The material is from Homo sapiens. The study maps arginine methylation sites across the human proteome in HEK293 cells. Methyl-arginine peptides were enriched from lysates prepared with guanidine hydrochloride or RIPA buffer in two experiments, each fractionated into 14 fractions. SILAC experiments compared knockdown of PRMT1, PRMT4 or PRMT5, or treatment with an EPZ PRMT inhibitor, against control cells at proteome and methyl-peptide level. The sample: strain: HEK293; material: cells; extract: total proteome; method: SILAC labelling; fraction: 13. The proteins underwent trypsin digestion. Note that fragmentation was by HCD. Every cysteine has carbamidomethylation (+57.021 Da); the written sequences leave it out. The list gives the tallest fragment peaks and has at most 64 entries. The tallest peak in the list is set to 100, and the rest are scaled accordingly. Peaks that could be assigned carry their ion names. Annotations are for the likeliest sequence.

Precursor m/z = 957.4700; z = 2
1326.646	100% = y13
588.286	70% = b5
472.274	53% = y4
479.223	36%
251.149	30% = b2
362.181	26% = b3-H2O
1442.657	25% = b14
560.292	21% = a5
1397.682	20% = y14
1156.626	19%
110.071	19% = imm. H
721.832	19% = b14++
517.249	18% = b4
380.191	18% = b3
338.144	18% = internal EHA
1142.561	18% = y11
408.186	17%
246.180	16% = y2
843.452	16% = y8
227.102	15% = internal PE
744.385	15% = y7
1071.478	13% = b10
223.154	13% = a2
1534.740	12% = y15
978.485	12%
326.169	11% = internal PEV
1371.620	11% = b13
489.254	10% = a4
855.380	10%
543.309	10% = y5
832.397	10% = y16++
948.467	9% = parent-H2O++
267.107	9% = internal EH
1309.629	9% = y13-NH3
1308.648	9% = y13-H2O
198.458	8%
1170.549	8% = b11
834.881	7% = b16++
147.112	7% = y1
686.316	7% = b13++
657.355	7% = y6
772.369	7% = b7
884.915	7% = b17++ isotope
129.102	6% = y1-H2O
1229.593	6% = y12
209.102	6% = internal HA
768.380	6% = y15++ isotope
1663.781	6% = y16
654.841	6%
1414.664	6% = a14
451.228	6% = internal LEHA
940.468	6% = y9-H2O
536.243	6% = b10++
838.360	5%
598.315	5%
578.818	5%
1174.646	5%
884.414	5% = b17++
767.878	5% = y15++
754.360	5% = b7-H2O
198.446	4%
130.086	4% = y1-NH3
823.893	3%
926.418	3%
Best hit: HLEHAPSPSDVSNAPEVK, 0.99
Formula: C82H128N24O29 | Calculated mass: 1912.9279 Da | Share of listed intensity explained: 85% | Organism: Homo sapiens